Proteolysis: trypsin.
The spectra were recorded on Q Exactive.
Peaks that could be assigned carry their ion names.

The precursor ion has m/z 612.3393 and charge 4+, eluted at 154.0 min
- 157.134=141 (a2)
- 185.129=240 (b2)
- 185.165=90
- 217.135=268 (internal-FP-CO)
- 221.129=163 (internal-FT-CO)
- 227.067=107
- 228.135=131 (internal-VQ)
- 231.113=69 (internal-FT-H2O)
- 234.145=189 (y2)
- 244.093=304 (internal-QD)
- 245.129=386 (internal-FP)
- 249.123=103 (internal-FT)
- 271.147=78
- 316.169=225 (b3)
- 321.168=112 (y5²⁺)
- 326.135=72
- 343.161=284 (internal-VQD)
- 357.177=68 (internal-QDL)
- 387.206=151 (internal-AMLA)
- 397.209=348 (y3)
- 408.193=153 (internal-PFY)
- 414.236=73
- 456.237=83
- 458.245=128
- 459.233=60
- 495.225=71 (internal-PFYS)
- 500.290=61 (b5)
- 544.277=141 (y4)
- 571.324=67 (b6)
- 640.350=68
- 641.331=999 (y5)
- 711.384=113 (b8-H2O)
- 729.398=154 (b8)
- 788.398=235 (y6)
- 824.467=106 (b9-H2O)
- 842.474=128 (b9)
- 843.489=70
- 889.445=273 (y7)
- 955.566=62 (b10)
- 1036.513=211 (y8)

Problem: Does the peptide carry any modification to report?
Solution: No.

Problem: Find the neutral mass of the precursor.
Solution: The neutral mass is 2445.328 Da, from (m/z − 1.00728) × 4.

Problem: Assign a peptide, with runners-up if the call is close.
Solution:
1. IAMLAATGLIVQDLFTFPFYSK | 99%